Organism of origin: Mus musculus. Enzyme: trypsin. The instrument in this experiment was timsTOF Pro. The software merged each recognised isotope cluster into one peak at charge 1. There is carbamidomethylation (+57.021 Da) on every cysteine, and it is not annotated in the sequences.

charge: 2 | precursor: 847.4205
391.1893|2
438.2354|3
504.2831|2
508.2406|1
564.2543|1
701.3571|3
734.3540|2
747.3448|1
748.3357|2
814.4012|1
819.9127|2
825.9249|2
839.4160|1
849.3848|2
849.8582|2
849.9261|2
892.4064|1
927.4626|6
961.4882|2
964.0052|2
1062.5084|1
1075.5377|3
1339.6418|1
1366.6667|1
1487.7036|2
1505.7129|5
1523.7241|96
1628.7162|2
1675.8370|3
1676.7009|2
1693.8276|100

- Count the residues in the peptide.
  The peptide is 14 residues long.

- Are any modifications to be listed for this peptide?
  Yes. To be listed: hydroxyisobutyrylation on K8.

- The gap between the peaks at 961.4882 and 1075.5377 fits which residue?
  Here the gap is 114.0495, a match for asparagine (N) with its residue mass of 114.0429.

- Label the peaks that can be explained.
  y3 at 391.1893 | b5-H2O at 438.2354 | y6 at 747.3448 | y7 at 961.4882 | b9 at 1062.5084 | y8 at 1075.5377 | y10 at 1339.6418 | y12-H2O at 1505.7129 | y12 at 1523.7241 | precursor at 1693.8276

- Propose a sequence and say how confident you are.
  GLPSTYNK[hydroxyisobutyryl]DLQEDK
P(correct): 90%